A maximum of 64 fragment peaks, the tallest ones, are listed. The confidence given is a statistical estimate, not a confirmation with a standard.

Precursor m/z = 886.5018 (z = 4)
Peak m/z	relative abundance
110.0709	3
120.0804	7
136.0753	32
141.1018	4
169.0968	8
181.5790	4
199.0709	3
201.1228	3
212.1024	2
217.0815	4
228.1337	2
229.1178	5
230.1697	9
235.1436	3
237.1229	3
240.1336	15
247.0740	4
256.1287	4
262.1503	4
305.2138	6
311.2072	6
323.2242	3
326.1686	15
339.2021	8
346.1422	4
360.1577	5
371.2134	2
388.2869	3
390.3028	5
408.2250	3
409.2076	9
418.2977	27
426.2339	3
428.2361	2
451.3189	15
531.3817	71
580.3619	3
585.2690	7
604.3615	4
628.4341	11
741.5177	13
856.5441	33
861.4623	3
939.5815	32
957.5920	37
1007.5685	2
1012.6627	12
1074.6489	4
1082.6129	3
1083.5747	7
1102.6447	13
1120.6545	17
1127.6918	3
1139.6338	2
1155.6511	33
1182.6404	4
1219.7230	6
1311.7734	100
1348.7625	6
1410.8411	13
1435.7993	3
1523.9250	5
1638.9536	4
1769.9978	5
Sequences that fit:
- [+304.2071]-LLPLDTYVESPAAVMDLVPSDK[+304.2071]EK[+304.2071] (very strong, 99%)
Modified residues: a TMTpro tag on the N-terminus, a TMTpro tag on K22 and a TMTpro tag on K24; Elemental formula: C142[13C]21H267N29[15N]6O48S; Calculated monoisotopic mass: 3541.9775 Da; Bonds covered: 19 of 23; Source protein: Fucose mutarotase (Fuom, Q8R2K1); Order not shown by the fragments: P11-V14, P19-S20
Peak annotations: 136.0753: Imm-Y, 141.1018: internal PA-28, 169.0968: internal PA, 199.0709: internal DT-18, 201.1228: internal LD-28, 217.0815: internal DT, 229.1178: internal LD, 240.1336: internal PAA, 247.0740: internal MD, 256.1287: internal SPA, 305.2138: intact tag, 326.1686: internal PLD, 339.2021: internal PAAV, 346.1422: internal VMD, 360.1577: internal MDL, 390.3028: a1, 418.2977: b1, 451.3189: y1, 531.3817: b2, 580.3619: y2, 585.2690: internal PAAVMD, 628.4341: b3, 741.5177: b4, 856.5441: b5, 861.4623: internal PSDK[+304.2071]E, 939.5815: b6-18, 957.5920: b6, 1012.6627: y3, 1102.6447: b7-18, 1120.6545: b7, 1127.6918: y4, 1219.7230: b8, 1311.7734: y6, 1348.7625: b9, 1410.8411: y7, 1435.7993: b10, 1523.9250: y8, 1638.9536: y9, 1769.9978: y10

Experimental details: The sample was obtained from Mus musculus. The sample: material: chondrocytes; extract: total protein (unenriched); fraction: 10. Digestion protease: trypsin. Data acquired on Orbitrap Fusion Lumos.